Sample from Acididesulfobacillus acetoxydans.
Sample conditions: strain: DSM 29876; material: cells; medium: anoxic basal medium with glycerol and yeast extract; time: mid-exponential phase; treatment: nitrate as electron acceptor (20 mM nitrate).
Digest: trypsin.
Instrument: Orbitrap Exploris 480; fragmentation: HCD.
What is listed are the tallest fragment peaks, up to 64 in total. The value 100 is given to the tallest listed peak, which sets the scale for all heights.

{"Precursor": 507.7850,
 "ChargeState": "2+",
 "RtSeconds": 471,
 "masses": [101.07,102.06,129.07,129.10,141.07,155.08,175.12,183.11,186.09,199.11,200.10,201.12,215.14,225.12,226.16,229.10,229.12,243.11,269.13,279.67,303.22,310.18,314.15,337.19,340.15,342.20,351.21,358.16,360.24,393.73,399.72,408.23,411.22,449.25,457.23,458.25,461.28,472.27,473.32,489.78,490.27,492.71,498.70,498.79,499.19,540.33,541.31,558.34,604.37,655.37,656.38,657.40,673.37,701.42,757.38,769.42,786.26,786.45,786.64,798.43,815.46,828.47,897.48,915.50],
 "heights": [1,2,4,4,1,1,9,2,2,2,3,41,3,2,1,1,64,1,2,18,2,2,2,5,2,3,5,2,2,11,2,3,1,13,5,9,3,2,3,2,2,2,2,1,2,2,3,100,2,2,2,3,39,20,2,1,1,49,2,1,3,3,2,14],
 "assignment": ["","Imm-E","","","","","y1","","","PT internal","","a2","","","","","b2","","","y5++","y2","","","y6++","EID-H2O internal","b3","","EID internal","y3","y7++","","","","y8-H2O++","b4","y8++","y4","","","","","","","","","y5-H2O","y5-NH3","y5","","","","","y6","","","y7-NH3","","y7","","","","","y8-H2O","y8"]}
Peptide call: VEIDPTGKR, probability 0.99
Monoisotopic mass: 1013.5506 Da
Matched intensity: 80%
Bond coverage: 8 of 8
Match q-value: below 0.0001
Order not fixed by the main ion series: none